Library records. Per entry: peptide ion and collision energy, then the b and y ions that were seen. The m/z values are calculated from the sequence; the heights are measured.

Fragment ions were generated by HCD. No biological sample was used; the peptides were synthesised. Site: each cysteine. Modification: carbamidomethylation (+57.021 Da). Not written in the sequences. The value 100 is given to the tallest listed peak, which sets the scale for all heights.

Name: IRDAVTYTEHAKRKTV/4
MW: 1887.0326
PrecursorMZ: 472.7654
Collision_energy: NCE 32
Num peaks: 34
110.071 6 immonium H
118.086 1 y(1)
193.113 3 b(3)^2
219.134 2 y(2)
228.632 6 b(4)^2
270.192 2 b(2)
278.166 1 b(5)^2
328.690 10 b(6)^2
347.229 3 y(3)
351.735 2 y(6)^2
357.209 2 y(9)^3
385.219 26 b(3)
411.563 4 y(10)^3
420.264 31 y(7)^2
445.246 3 y(11)^3
456.257 100 b(4)
484.785 16 y(8)^2
503.330 5 y(4)
535.309 82 y(9)^2
540.290 4 y(14)^3
555.325 56 b(5)
557.309 4 b(14)^3
590.992 3 b(15)^3
592.323 2 y(15)^3
616.841 76 y(10)^2
631.425 10 y(5)
656.373 15 b(6)
667.365 75 y(11)^2
702.462 17 y(6)
716.899 1 y(12)^2
819.436 1 b(7)
839.521 9 y(7)
968.564 4 y(8)
1069.611 4 y(9)

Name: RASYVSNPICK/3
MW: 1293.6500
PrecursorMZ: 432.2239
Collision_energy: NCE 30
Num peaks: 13
147.113 23 y(1)
158.092 2 b(3)^2
259.144 20 y(4)^2
307.143 46 y(2)
315.178 12 b(3)
420.228 13 y(3)
478.241 100 b(4)
517.280 67 y(4)
577.309 28 b(5)
631.323 7 y(5)
664.341 15 b(6)
718.355 16 y(6)
778.384 12 b(7)

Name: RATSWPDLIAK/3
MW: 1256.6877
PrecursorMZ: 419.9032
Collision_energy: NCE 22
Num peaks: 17
147.113 8 y(1)
218.150 5 y(2)
301.656 18 b(5)^2
328.703 89 y(6)^2
331.234 4 y(3)
416.225 70 b(4)
421.742 1 y(7)^2
444.318 9 y(4)
464.238 1 b(8)^2
515.782 2 y(9)^2
520.780 9 b(9)^2
556.298 1 b(10)^2
559.345 16 y(5)
602.305 52 b(5)
656.398 100 y(6)
814.384 2 b(7)
927.468 1 b(8)